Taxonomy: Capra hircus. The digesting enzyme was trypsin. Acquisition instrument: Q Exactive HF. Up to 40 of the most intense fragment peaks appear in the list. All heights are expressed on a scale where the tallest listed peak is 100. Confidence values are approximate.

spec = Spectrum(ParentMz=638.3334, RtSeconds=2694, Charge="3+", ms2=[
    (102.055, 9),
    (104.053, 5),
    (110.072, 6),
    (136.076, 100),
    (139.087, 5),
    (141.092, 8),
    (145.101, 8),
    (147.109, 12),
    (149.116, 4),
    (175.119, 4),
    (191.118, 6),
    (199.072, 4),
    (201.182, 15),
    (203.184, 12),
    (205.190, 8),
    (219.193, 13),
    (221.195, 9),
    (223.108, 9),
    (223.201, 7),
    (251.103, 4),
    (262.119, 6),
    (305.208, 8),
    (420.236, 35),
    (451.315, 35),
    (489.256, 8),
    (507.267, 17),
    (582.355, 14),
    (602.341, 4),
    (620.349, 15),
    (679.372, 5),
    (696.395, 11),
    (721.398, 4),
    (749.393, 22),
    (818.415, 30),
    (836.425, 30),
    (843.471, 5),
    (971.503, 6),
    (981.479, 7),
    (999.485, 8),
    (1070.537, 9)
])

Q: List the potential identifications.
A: {"(+304.21)-N(+0.98)SLESYAFNMK(+304.21)": "99%"}

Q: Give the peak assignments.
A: 102.055 [imm(E)]; 104.053 [imm(M)]; 136.076 [imm(Y)]; 305.208 [tag ion]; 420.236 [b1+]; 451.315 [y1+]; 489.256 [b2-H2O+]; 507.267 [b2+]; 582.355 [y2+]; 602.341 [b3-H2O+]; 620.349 [b3+]; 679.372 [y3-NH3+]; 696.395 [y3+]; 721.398 [a4+]; 749.393 [b4+]; 818.415 [b5-H2O+]; 836.425 [b5+]; 843.471 [y4+]; 981.479 [b6-H2O+]; 999.485 [b6+]

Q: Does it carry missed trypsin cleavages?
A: No, none.